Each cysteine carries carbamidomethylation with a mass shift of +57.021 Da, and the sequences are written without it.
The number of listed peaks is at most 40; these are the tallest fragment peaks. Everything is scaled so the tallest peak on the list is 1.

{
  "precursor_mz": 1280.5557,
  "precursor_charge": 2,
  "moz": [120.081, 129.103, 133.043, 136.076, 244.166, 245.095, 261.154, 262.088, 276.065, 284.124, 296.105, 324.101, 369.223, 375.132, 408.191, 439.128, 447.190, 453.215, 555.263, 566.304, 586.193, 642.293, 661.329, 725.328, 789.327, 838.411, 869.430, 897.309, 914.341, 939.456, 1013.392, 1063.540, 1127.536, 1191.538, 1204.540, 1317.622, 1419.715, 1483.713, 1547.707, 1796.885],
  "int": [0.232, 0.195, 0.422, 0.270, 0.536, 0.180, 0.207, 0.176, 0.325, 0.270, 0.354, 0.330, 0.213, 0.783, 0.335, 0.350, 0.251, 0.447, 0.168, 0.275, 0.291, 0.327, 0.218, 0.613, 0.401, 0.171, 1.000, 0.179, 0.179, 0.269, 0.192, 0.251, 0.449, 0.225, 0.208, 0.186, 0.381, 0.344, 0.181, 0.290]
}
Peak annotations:
y2 261.15
y3 408.19
y4 555.26
y5 642.29
y6 789.33
y10 1191.54
y14 1547.71
b3 375.13
b7 914.34
b8 1013.39
y1-18 129.10
y6-64 725.33
y7-64 838.41
y8-64 939.46
y10-64 1127.54
y14-64 1483.71
b7-17 897.31
int. DCY 439.13
int. DCYF 586.19
imm. F 120.08
imm. C(cam) 133.04
imm. Y 136.08
Possible peptides: {"VDCYFDNVGGEISTTIM[+15.9949]SFM[+15.9949]NK": "highly likely, 90%"}
Mods: oxidation on M17 and oxidation on M20; Chemical formula: C109H166N26O39S3; Explained intensity: 54%; Neutral mass: 2559.097 Da

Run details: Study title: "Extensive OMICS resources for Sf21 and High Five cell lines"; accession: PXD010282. Species in the dataset: Spodoptera frugiperda and Trichoplusia ni. Conditions of this sample: strain: Sf21; material: cells; extract: tryptic peptides, high pH reversed-phase prefractionated; method: MaxQuant Andromeda peak list, HCD FTMS. Digestion was done with trypsin. The software merged each recognised isotope cluster into one peak at charge 1.